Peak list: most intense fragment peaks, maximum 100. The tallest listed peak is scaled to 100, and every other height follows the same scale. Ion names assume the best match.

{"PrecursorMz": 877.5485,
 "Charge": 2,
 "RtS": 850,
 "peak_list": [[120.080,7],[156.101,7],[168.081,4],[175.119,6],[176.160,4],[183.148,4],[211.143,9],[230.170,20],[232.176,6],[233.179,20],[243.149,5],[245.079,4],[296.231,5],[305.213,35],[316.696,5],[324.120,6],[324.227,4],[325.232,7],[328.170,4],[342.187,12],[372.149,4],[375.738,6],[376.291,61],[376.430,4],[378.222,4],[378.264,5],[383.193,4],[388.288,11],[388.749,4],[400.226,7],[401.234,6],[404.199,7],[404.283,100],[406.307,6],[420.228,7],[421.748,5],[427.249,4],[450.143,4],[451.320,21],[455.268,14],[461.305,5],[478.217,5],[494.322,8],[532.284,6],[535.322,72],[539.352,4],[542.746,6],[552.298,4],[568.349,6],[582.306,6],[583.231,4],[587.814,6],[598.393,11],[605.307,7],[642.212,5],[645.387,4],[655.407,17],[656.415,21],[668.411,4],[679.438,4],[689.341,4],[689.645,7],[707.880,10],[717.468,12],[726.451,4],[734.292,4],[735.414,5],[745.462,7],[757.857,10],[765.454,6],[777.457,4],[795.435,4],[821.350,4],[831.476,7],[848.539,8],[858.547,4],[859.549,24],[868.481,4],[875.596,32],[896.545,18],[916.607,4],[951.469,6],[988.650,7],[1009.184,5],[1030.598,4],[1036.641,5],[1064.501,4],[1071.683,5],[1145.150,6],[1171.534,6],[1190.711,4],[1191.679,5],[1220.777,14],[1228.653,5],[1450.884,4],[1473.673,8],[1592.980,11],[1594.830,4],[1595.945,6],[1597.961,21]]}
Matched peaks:
| m/z | ion |
|---|---|
| 451.32 | y1+ +K(tmtpro) |
| 598.39 | y2+ +F |
| 655.41 | y3+ +G |
| 896.55 | y5+ +IQ |
| 404.28 | b1+ +(tmtpro)-V |
| 535.32 | b2+ +M |
| 745.46 | b4+ +PL |
| 858.55 | b5+ +I |
| 765.45 | y4-H2O+ |
| 376.29 | a1+ |
| 717.47 | a4+ |
| 324.23 | int PLI |
| 342.19 | int MPL |
| 455.27 | int MPLI |
| 120.08 | imm(F) |
| 305.21 | cleaved tag |
Peptide matches:
1) (tmtpro)-VMPLIIQGFK(tmtpro) [very strong]
Elemental formula: C71[13C]14H142N14[15N]4O18S
Precursor error: +0.2 ppm
Intensity explained: 41%
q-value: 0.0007
Protein: Selenide, water dikinase 1 (SEPHS1, P49903)
Protein positions: 140-149
Organism: Homo sapiens
Stretches of unproven order: P3-L4, I6-Q7

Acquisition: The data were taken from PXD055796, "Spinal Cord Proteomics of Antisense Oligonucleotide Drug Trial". The biological material was derived from Homo sapiens. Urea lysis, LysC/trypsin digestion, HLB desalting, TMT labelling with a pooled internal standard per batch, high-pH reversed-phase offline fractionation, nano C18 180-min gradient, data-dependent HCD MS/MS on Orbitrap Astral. Experimental condition: run type: fraction series; material: spinal cord tissue; extract: high-pH reversed-phase peptide fraction; fraction: 60. The protease here was trypsin. MS2 spectra: HCD, acquired on Orbitrap Astral.